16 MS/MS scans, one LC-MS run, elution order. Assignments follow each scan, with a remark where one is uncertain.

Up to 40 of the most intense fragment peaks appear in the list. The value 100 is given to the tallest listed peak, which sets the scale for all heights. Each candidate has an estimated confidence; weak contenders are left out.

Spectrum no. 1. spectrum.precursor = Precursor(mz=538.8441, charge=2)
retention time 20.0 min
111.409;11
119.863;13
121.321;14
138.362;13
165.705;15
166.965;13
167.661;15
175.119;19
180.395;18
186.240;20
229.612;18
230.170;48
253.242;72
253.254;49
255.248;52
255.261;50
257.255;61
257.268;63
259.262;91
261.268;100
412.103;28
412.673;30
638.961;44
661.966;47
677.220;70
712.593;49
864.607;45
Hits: no confident match
Measured neutral mass: 1075.674 Da

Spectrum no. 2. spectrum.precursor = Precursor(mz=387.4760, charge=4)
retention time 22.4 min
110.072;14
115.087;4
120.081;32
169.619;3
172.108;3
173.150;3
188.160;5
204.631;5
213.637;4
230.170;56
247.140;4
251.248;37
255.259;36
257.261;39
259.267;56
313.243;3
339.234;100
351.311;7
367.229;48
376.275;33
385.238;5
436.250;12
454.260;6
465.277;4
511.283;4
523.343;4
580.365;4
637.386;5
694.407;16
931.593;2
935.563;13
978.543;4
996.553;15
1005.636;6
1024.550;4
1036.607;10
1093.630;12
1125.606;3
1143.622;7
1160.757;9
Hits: unknown
Measured neutral mass: 1545.875 Da

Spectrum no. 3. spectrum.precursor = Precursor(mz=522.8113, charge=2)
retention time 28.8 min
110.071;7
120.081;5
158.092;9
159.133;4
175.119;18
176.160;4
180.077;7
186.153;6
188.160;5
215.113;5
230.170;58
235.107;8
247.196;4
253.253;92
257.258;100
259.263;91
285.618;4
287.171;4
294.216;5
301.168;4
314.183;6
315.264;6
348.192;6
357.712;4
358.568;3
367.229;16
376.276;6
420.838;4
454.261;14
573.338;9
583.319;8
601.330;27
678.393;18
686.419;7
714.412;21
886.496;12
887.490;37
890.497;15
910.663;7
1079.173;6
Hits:
  [+229.1629]-HSFLVGR (75%)
Measured neutral mass: 1043.608 Da
Matched peaks:
- y1, 175.119
- y6, 678.393
- b1, 367.229
- b2, 454.261
- b3, 601.330
- b4, 714.412
- b4^2, 357.712
- y1-NH3, 158.092
- y2-NH3, 215.113
- y3-NH3, 314.183
- b3-H2O, 583.319
- a3, 573.338
- a4, 686.419
- int. SFL, 348.192
- H immonium, 110.071
- F immonium, 120.081
- tag ion, 230.170

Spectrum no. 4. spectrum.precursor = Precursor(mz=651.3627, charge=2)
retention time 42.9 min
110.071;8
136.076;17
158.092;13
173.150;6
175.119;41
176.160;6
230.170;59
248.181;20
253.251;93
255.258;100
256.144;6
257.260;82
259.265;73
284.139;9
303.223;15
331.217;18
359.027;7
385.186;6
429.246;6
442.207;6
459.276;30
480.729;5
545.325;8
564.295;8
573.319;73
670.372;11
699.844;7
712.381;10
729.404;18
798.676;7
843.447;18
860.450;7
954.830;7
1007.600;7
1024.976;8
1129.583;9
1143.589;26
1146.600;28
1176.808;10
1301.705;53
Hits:
  [+229.1629]-TQNPWTGLR (80%)
Measured neutral mass: 1300.711 Da
Matched peaks:
- y1, 175.119
- y6, 729.404
- y7, 843.447
- b1, 331.217
- b2, 459.276
- b3, 573.319
- b4, 670.372
- y1-NH3, 158.092
- y4-NH3, 429.246
- y6-NH3, 712.381
- a1, 303.223
- a3, 545.325
- int. PWT, 385.186
- int. PWTG, 442.207
- tag ion, 230.170

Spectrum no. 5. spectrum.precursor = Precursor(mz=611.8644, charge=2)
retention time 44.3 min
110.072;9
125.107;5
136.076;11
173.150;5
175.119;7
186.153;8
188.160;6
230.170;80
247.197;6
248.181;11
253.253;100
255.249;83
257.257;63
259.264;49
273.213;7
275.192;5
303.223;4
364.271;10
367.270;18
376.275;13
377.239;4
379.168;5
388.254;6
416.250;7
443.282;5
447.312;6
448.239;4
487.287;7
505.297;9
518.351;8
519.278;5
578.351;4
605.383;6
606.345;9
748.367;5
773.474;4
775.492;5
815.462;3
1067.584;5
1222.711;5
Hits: no reliable match
Measured neutral mass: 1221.714 Da

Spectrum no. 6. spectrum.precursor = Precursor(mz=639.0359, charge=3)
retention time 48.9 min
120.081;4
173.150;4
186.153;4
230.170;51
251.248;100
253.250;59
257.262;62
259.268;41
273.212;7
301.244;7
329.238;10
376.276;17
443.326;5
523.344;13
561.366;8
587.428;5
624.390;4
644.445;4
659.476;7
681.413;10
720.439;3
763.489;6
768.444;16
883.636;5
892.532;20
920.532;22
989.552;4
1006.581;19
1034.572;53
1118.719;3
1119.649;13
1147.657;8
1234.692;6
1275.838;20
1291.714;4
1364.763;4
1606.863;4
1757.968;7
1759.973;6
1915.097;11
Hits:
  [+42.0106]-M[+15.9949]SQK[+229.1629]DK[+229.1629]GTFK[+229.1629] (55%)
Measured neutral mass: 1914.086 Da
Matched peaks:
- y1, 376.276
- y2, 523.344
- y3, 624.390
- y4, 681.413
- b6, 1234.692
- b7, 1291.714
- precursor, 1915.097
- F immonium, 120.081
- tag ion, 230.170

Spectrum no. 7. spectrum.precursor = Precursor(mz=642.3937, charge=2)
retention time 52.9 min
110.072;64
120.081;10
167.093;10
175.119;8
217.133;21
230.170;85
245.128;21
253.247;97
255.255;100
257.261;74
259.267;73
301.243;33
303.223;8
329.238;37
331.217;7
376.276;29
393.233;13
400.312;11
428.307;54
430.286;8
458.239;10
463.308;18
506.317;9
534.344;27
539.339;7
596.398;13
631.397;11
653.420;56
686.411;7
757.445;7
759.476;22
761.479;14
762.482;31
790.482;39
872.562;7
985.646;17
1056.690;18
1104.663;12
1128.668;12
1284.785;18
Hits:
  [+229.1629]-YIFPSAK[+229.1629] (75%)
Measured neutral mass: 1282.773 Da
Matched peaks:
- y1, 376.276
- y3, 534.344
- y4, 631.397
- b1, 393.233
- b2, 506.317
- y2-NH3, 430.286
- F immonium, 120.081
- tag ion, 230.170

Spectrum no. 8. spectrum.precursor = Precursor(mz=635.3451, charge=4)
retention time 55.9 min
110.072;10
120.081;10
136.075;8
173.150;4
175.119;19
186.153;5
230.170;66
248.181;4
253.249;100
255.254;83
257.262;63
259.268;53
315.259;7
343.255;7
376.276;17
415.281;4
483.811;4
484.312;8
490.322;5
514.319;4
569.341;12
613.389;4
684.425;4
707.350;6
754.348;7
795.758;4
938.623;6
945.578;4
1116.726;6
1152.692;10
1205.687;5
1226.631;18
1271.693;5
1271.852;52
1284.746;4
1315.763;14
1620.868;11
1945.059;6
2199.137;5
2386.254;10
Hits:
  [+229.1629]-LK[+229.1629]EHFGNYGDVLNTSVMR (90%)
Mass error: +1.8 ppm | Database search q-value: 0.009 | Organism: Pisum sativum | Measured neutral mass: 2537.351 Da
Matched peaks:
- y1, 175.119
- y6, 707.350
- b1, 343.255
- b3^2, 415.281
- b4^2, 483.811
- b7, 1284.746
- b6-H2O, 1152.692
- a1, 315.259
- H immonium, 110.072
- F immonium, 120.081
- Y immonium, 136.075
- tag ion, 230.170

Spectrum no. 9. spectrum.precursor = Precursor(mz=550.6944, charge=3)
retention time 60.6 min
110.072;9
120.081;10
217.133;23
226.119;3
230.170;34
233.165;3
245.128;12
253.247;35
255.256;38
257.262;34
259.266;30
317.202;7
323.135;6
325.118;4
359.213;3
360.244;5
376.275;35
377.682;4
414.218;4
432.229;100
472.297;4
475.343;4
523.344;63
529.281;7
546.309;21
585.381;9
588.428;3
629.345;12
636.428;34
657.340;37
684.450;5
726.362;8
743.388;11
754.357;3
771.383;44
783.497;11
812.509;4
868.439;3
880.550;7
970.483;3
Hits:
  [+229.1629]-EILVQHLLVK[+229.1629] (90%)
Mass error: -1.9 ppm | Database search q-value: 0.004 | Organism: Pisum sativum | Measured neutral mass: 1649.061 Da
Matched peaks:
- y1, 376.275
- y2, 475.343
- y3, 588.428
- b1, 359.213
- b2, 472.297
- b3, 585.381
- b4, 684.450
- b5, 812.509
- H immonium, 110.072
- tag ion, 230.170
Probably mixed in: [+229.1629]-SDPQNPFIFK[+229.1629] (3+, m/z 550.98): b2 432.229, y2 523.344, b3 529.281, y3 636.428, b4 657.340, b5 771.383, y4 783.497, b6 868.439, y5 880.550

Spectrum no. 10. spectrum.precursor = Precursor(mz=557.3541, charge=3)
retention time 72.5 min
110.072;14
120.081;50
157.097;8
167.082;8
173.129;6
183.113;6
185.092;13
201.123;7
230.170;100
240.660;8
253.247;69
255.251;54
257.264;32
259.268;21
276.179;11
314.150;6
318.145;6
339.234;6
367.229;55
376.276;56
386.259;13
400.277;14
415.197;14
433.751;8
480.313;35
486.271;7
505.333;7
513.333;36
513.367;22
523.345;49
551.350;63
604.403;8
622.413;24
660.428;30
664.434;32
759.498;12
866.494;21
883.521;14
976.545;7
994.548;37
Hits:
  [+229.1629]-GIIFVLDGLHK[+229.1629] (85%)
Mass error: +4.3 ppm | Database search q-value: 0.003 | Organism: Pisum sativum | Measured neutral mass: 1669.040 Da
Matched peaks:
- y1, 376.276
- y2, 513.333
- b2, 400.277
- b4, 660.428
- b5, 759.498
- precursor-H2O^3, 551.350
- H immonium, 110.072
- F immonium, 120.081
- tag ion, 230.170

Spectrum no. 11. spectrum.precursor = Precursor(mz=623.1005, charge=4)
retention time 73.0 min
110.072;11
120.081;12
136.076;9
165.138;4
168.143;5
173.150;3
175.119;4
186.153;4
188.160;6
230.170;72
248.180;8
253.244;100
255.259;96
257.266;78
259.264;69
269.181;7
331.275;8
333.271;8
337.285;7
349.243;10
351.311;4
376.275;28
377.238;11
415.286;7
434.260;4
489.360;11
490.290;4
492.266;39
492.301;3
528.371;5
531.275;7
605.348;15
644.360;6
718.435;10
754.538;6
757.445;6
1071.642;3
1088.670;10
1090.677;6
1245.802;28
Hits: unknown
Measured neutral mass: 2488.373 Da

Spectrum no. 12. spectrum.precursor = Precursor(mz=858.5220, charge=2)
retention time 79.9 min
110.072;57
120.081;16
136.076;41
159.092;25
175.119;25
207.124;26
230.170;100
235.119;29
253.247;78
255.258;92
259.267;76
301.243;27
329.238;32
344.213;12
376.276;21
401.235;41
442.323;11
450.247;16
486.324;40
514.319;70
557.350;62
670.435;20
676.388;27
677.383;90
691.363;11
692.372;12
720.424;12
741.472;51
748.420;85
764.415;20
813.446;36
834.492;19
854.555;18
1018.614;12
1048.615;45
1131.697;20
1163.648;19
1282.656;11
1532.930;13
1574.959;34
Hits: no confident match
Measured neutral mass: 1715.029 Da

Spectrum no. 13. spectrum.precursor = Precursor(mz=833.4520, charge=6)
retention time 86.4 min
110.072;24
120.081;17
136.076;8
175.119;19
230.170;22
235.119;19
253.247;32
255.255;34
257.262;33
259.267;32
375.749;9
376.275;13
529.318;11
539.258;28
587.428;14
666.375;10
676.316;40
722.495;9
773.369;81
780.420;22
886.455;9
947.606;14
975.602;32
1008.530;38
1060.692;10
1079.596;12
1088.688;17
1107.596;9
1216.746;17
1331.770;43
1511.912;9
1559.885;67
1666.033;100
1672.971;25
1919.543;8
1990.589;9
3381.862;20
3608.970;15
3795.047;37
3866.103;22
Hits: unassigned
Measured neutral mass: 4994.668 Da

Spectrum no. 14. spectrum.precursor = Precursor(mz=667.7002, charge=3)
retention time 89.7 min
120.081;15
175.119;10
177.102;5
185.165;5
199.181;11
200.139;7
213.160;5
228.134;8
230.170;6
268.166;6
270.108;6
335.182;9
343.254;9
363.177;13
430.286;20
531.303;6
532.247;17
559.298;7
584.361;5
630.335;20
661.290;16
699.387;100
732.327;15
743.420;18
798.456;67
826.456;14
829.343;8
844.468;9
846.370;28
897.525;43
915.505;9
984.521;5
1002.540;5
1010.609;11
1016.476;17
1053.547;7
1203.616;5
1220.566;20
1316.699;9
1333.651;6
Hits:
  [+229.1629]-HQRFNSSWVVRAER (50%)
Measured neutral mass: 2000.079 Da
Matched peaks:
- y1, 175.119
- y4, 531.303
- y7, 915.505
- y8, 1002.540
- y10, 1203.616
- b4, 798.456
- y8-H2O, 984.521
- y11-NH3, 1333.651
- F immonium, 120.081
- tag ion, 230.170

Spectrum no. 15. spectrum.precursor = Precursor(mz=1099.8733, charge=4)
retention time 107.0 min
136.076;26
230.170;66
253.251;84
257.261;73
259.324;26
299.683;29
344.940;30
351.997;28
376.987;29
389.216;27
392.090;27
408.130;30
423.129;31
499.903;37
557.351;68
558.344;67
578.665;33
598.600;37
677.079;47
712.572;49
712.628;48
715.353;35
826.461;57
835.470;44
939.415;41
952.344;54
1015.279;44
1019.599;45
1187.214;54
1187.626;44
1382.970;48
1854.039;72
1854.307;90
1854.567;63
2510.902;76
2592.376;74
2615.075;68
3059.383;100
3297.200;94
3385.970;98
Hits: no reliable match
Measured neutral mass: 4395.464 Da

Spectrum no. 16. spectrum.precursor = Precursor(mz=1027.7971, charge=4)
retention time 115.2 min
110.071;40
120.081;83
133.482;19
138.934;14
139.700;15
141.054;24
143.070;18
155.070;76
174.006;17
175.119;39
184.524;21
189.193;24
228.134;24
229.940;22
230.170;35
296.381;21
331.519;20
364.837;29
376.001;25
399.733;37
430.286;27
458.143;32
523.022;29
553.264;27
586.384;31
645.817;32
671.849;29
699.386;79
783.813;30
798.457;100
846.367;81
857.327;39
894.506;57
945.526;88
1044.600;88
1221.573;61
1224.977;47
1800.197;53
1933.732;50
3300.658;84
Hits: unknown
Measured neutral mass: 4107.159 Da

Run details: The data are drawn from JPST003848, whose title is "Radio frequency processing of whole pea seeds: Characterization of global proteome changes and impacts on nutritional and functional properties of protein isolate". The specimen is from Lathyrus oleraceus subsp. oleraceus. Enzyme used for proteolysis: trypsin. Spectra from Q Exactive.